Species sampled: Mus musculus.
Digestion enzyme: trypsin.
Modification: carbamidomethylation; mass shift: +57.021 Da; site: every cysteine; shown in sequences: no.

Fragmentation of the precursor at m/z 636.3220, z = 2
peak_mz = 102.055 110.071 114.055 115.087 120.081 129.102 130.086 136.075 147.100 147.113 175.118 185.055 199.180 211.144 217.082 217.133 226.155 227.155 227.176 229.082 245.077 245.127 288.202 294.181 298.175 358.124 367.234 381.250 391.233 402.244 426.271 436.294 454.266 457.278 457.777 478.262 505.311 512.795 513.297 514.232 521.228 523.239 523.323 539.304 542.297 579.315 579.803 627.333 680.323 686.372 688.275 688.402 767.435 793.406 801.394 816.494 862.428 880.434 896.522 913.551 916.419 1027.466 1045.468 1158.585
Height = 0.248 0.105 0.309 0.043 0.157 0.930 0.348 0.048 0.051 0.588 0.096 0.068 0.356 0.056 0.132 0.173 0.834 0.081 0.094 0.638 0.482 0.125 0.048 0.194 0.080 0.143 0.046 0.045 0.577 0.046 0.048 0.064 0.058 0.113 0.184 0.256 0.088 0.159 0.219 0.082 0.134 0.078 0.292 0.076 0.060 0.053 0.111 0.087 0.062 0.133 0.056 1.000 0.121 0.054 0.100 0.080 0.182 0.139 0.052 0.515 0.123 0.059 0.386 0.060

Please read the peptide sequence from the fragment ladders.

From precursor m/z 636.3220 and charge 2+, the neutral mass comes to 1270.629 Da.

y series, C-terminal residue first, counted from water plus a proton (19.018):
y1 175.118: +156.100 = R
y2 288.202: +113.084 = L/I
y3 402.244: +114.042 = N
y4 539.304: +137.060 = H
y5 686.372: +147.068 = F
y6 801.394: +115.022 = D
y7 916.419: +115.025 = D
y8 1045.468: +129.049 = E
Subtract the last y ion from the whole peptide (MH+): 226.17 = maybe L/I + L/I

What the steps support is [226.17 Da]EDDFHNLR; they leave the rest open. I and L are not distinguished.

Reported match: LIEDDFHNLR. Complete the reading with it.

Gap 226.17 -> LI (226.168)
The peptide's calculated mass is 1270.631 Da.

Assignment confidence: secure
Peak labels: 175.118 is y1, 288.202 is y2, 402.244 is y3, 539.304 is y4, 686.372 is y5, 801.394 is y6, 916.419 is y7, 1045.468 is y8, 523.239 is y8²⁺, 227.176 is b2, 1027.466 is y8-H2O, 514.232 is y8-H2O²⁺, 199.180 is a2, 102.055 is Imm-E, 110.071 is Imm-H, 120.081 is Imm-F